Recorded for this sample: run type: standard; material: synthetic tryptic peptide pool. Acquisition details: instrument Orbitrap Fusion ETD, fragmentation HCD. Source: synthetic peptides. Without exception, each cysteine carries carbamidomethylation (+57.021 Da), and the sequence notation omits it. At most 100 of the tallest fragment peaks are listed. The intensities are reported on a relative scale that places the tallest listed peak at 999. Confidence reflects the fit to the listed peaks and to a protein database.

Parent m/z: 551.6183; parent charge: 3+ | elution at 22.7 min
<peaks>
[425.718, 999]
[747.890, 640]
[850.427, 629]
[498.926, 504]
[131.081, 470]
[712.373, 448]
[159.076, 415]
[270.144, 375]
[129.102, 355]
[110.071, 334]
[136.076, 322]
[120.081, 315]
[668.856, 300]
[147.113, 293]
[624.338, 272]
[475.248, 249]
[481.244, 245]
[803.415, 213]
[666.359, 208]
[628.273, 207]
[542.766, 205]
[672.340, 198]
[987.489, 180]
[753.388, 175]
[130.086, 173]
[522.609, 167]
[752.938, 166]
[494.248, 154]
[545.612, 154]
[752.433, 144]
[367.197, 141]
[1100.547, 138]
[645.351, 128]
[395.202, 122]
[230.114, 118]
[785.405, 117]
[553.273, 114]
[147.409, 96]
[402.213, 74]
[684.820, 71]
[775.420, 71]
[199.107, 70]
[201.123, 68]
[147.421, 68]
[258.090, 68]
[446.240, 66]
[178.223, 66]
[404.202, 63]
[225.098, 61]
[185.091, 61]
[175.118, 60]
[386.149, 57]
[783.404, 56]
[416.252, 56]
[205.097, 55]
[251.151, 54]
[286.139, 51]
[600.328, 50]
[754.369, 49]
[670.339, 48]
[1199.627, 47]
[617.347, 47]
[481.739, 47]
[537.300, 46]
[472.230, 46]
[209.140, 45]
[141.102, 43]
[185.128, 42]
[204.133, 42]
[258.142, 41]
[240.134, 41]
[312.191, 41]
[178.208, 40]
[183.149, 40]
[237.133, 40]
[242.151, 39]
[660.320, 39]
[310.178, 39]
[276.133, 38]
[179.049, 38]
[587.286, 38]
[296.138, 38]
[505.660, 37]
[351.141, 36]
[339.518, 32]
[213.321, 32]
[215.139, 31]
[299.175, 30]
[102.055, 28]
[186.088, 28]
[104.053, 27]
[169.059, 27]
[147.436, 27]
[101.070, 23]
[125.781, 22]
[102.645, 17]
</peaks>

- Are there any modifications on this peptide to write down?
  No reportable modification.

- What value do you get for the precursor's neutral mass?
  1651.833 Da, where the mass equals 3 times (m/z − 1.00728).

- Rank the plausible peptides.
  SAASHVLHPESGLGYK (confidence 99%)

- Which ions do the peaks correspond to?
  102.055 is immonium E, 110.071 is immonium H, 129.102 is y1-H2O, 130.086 is y1-NH3, 131.081 is a2, 136.076 is immonium Y, 147.113 is y1, 159.076 is b2, 209.140 is int HV-CO, 225.098 is int SH, 230.114 is b3, 237.133 is int HV, 240.134 is int SGL-H2O, 251.151 is int LH, 258.142 is int SGL, 296.138 is int ASH, 310.178 is y2, 367.197 is y3, 395.202 is int ASHV, 402.213 is b8++, 425.718 is y8++, 475.248 is y13+++, 494.248 is y9++, 498.926 is y14+++, 522.609 is y15+++, 537.300 is y5, 545.612 is prec-H2O+++, 553.273 is b6, 587.286 is b12++, 600.328 is y11++, 624.338 is y6, 666.359 is b7, 668.856 is y12++, 672.340 is b14++, 712.373 is y13++, 747.890 is y14++, 753.388 is y7, 775.420 is a8, 783.404 is y15++, 785.405 is b8-H2O, 803.415 is b8, 850.427 is y8, 987.489 is y9, 1199.627 is y11